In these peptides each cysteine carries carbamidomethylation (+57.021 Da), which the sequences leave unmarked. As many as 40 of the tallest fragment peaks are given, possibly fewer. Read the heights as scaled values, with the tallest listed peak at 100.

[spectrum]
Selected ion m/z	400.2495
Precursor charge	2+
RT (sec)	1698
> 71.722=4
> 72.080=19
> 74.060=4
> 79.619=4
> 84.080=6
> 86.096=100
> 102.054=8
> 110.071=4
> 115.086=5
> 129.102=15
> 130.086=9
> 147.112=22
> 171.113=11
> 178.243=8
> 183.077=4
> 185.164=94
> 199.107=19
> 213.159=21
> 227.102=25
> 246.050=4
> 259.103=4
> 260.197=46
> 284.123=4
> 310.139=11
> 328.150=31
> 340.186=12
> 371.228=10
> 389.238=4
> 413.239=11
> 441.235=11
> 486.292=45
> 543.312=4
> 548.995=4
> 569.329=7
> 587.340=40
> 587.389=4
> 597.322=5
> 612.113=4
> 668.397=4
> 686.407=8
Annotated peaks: 147.112 y1, 260.197 y2, 389.238 y3, 486.292 y4, 587.340 y5, 686.407 y6, 213.159 b2, 129.102 y1-H2O, 130.086 y1-NH3, 371.228 y3-H2O, 569.329 y5-H2O, 668.397 y6-H2O, 185.164 a2, 171.113 int(TP-CO), 199.107 int(TP), 227.102 int(PE), 310.139 int(TPE-H2O), 328.150 int(TPE), 340.186 int(PEI), 441.235 int(TPEI), 72.080 immonium V, 74.060 immonium T, 84.080 immonium K-NH3, 86.096 immonium L/I, 102.054 immonium E
Call: LVTPEIK
Confidence in the match: 0.99
Runners-up: -
PTMs: none | Theoretical neutral mass: 798.4851 Da | Precursor error: -0.8 ppm | Intensity explained: 89% | Bond coverage: 6 of 6 | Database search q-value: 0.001 | Measured neutral mass: 798.484 Da | Order taken from the database: none

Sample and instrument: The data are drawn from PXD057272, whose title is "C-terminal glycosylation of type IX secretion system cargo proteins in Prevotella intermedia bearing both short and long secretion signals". Species: Prevotella intermedia ATCC 25611 = DSM 20706. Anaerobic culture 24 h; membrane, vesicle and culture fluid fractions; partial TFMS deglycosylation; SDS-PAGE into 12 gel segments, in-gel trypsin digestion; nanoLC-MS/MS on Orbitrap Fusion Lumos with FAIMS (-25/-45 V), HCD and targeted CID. Experimental condition: strain: ATCC 25611; medium: brain-heart infusion and tryptic soy broth with hemin, vitamin K and cysteine; time: 24 h growth. Proteolytic enzyme: trypsin. For these measurements the instrument was Orbitrap Fusion Lumos.